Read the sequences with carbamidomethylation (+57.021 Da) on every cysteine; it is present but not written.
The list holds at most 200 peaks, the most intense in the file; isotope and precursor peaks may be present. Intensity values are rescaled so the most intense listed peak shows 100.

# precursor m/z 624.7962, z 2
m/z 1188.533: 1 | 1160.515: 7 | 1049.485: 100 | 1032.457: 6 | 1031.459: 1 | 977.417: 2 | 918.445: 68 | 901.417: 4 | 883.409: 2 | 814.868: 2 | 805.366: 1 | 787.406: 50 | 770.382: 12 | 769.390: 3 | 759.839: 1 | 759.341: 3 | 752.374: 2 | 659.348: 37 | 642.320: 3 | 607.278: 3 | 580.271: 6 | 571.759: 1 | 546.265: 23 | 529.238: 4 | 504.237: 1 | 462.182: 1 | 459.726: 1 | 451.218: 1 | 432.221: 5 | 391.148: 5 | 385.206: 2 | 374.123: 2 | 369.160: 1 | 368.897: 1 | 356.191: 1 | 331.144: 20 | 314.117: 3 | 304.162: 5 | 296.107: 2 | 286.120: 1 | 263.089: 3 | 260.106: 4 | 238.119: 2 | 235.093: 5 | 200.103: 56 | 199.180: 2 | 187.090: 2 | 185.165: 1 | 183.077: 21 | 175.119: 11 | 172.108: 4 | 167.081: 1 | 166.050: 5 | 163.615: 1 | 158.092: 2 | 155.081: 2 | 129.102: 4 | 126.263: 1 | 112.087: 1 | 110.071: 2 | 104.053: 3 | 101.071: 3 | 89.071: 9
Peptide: AQMMQLNQER
Est. probability: 0.99
Not ruled out: none in contention
Modifications: none; Calculated mass: 1247.5751 Da; Mass error: +2.2 ppm; Matched intensity: 89%; Cleavages seen: 8 of 9; Source protein: Eukaryotic initiation factor-3 subunit 10, putative (TGME49_201680, S8GP08); Residues: 711-720; Protein's organism: Toxoplasma gondii; Neutral mass: 1247.578 Da; Order not shown by the fragments: A1-Q2
What each peak is: y8+ = 1049.485; y7+ = 918.445; b2+ = 200.103; y6+ = 787.406; y5+ = 659.348; y4+ = 546.265; b2-NH3+ = 183.077; b3+ = 331.144; y6-NH3+ = 770.382; y1+ = 175.119; y9-NH3+ = 1160.515; y9-H2O++ = 580.271; y8-NH3+ = 1032.457; internal QMM = 391.148; y2+ = 304.162; internal MM-CO = 235.093; y3+ = 432.221; internal QM = 260.106; y7-NH3+ = 901.417; y4-NH3+ = 529.238; a2+ = 172.108; immonium M = 104.053; immonium Q = 101.071; b3-NH3+ = 314.117; y5-NH3+ = 642.320; internal MM = 263.089; y6-H2O+ = 769.390; y6-H2O++ = 385.206; y1-NH3+ = 158.092; b4+ = 462.182; y7-NH3++ = 451.218; y7++ = 459.726; internal QLN = 356.191; immonium R-NH3 = 112.087

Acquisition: The sample was prepared from Toxoplasma gondii ME49. The protein sample was treated with trypsin for digestion. Note that the instrument was Orbitrap Eclipse.